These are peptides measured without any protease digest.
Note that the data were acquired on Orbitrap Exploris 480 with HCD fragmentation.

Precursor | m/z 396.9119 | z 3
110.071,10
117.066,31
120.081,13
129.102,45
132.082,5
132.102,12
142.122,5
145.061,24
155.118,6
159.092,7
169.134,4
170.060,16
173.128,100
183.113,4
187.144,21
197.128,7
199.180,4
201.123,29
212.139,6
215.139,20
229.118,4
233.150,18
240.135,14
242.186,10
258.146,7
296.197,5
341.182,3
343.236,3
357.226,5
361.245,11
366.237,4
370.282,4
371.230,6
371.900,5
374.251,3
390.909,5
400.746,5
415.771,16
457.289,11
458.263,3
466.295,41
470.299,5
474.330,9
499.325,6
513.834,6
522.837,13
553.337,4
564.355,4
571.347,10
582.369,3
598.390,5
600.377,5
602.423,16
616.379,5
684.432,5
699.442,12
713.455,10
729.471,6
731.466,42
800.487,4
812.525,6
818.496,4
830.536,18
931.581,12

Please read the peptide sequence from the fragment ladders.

Taking the precursor at m/z 396.9119 with its charge of 3+, we get a neutral mass of 1187.714 Da.

y series, read from the C-terminus, starting from water plus a proton (19.018):
y1 132.102: +113.084 = L/I
y2 233.150: +101.048 = T
y3 361.245: +128.095 = K
y4 474.330: +113.085 = L/I
y5 602.423: +128.093 = K
y6 731.466: +129.043 = E
y7 830.536: +99.070 = V
y8 931.581: +101.045 = T
Delta (MH+ - last y): 257.14 = a gap that may be E + K, or R + T (this step gives no order)

b series | from N-terminus | start H+ (1.007):
b2 145.061: +144.054 = a gap that may be G + S (this step gives no order)
b3 258.146: +113.085 = L/I
b5 458.263: +200.117 = a gap that may be L/I + S, or T + V (this step gives no order)

Sequence with mass gaps: (144.054 Da)LTVEKLKTL. Leu and Ile weigh the same, so both are written L.

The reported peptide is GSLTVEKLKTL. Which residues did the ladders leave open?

Gap 144.054 -> GS (144.053)
The whole peptide comes to 1187.713 Da, against 1187.714 measured.

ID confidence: 99%
Annotation: 173.128 [SL-28 internal]; 731.466 [y6]; 466.295 [y8(2+)]; 117.066 [a2]; 201.123 [SL internal]; 145.061 [b2]; 215.139 [y2-18]; 830.536 [y7]; 233.150 [y2]; 415.771 [y7(2+)]; 602.423 [y5]; 240.135 [b3-18]; 522.837 [y9(2+)]; 931.581 [y8]; 132.102 [y1]; 361.245 [y3]; 457.289 [y8-18(2+)]; 713.455 [y6-18]; 242.186 [KL internal]; 474.330 [y4]; 258.146 [b3]; 499.325 [EKLK internal]; 371.230 [EKL internal]; 513.834 [y9-18(2+)]; 812.525 [y7-18]; 470.299 [VEKL internal]; 390.909 [prec-18(3+)]; 370.282 [KLK internal]; 183.113 [SL-18 internal]; 229.118 [VE internal]; 366.237 [y6(2+)]; 458.263 [b5]; 343.236 [y3-18]; 341.182 [b4-18]